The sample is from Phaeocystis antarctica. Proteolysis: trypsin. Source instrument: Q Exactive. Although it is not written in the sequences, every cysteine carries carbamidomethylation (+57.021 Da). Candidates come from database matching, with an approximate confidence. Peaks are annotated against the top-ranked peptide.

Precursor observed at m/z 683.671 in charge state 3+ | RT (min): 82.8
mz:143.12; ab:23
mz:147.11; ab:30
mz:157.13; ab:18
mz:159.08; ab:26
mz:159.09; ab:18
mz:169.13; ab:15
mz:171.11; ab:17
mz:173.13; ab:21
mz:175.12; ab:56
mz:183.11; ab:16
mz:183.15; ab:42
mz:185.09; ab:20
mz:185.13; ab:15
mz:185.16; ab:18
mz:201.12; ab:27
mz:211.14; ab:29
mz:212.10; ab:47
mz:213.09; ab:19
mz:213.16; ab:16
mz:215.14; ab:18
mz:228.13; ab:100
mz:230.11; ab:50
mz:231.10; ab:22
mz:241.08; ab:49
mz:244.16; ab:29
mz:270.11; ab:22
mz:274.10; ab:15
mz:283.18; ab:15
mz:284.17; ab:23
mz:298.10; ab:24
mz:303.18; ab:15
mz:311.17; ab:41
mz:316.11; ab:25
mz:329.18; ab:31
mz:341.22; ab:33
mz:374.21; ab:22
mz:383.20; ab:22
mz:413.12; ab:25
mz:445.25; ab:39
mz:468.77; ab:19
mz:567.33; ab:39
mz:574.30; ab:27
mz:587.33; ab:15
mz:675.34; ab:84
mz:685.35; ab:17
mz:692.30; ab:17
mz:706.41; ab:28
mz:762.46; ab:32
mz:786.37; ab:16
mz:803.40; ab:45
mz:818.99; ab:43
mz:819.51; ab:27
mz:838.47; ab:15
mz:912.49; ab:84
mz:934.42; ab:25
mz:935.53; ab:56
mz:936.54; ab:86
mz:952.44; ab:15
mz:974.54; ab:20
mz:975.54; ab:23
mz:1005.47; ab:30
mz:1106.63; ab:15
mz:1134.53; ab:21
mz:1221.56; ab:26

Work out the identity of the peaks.
y(1) 175.12; b(3)-18 212.10; b(3) 230.11; int ASD 274.10; y(2) 303.18; b(4)-18 311.17; b(4) 329.18; y(3) 374.21; y(4) 445.25; y(5) 574.30; y(6) 675.34; y(7)-17 786.37; y(7) 803.40; y(9) 1005.47; y(10) 1134.53; y(11) 1221.56

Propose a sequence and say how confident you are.
#1 GATVIASDISEAMQTEAAQR - confident

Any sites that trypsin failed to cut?
No site was missed.

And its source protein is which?
Magnesium-protoporphyrin IX methyltransferase C-terminal domain-containing protein (PANT1444_LOCUS17697, A0A7S0HX88), residues 127 to 146.

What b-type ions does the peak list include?
b3 and b4.